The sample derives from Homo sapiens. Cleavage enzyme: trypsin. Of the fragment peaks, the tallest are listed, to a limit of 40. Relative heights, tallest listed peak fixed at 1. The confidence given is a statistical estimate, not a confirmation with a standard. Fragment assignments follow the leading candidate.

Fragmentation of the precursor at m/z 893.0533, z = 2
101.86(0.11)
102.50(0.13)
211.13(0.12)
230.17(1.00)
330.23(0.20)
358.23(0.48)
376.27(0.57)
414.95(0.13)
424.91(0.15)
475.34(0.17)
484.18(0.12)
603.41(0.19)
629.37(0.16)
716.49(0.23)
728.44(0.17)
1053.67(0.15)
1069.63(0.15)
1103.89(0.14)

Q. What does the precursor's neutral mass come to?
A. The expression (m/z − 1.00728) × 2 evaluates to 1784.092 Da.

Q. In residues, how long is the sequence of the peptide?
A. 12 amino acid residues.

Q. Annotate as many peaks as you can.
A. [(230.17, "tag ion"), (330.23, "a1"), (358.23, "b1"), (376.27, "y1"), (475.34, "y2"), (603.41, "y3"), (629.37, "b4"), (716.49, "y4"), (728.44, "b5"), (1069.63, "b8")]

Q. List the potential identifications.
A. [+229.1629]-QLGTVNNIIQVK[+229.1629] (confident)

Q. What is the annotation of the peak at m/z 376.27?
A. m/z 376.27 corresponds to y1, i.e. the last residue (K), charge 1+.

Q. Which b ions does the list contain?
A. b1, b4, b5 and b8.

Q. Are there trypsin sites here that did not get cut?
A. Count: 0.

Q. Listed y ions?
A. y1, y2, y3 and y4.